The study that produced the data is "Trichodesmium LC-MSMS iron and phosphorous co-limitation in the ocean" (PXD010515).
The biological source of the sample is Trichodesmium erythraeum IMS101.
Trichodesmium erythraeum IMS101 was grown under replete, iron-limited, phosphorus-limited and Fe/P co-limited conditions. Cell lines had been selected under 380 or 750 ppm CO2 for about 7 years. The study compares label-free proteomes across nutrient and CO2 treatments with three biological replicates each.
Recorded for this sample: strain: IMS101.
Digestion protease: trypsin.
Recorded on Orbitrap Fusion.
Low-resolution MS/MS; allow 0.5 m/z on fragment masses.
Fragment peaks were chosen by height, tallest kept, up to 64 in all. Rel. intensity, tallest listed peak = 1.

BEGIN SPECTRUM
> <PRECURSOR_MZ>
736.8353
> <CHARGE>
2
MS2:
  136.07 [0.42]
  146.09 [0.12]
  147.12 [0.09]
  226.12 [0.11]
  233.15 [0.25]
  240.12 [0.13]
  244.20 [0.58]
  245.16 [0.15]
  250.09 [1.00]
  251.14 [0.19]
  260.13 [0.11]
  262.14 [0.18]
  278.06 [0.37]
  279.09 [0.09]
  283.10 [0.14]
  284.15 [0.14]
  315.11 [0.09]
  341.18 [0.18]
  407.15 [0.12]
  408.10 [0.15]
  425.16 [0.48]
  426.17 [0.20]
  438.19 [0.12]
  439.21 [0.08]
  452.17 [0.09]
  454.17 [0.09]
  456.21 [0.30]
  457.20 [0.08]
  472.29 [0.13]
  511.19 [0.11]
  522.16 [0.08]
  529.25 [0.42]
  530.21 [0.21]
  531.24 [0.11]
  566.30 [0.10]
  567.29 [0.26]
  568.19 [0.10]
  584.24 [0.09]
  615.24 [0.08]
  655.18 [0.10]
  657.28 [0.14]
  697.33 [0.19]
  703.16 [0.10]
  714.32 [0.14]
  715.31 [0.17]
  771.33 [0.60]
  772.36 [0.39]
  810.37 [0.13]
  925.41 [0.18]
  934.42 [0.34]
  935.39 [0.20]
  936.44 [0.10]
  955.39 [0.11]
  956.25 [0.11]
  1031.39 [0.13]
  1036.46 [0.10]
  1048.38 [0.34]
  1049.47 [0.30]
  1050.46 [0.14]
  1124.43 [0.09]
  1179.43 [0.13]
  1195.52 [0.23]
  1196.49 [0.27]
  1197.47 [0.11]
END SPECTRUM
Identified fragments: y1 147.12, y2 244.20, y4 472.29, y5 529.25, y6 657.28, y7 714.32, y8 771.33, y9 934.42, y10 1048.38, y11 1195.52, b2 278.06, b3 425.16, y2-H2O 226.12, y4-H2O 454.17, y7-NH3 697.33, y10-NH3 1031.39, b2-H2O 260.13, b3-H2O 407.15, b3-NH3 408.10, b4-NH3 522.16, a2 250.09, a4 or y5-H2O 511.19, Y immonium 136.07, y8 13C 772.36, y9 13C 935.39
Hits:
1. NYFNYGGQGPMPK | 99%
Molecular formula: C67H93N17O19S
Precursor mass error: +0.4 ppm
Backbone bonds with an ion: 10 of 12
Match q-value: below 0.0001
Protein's organism: Trichodesmium erythraeum
Order not fixed by the main ion series: N1-Y2, P10-M11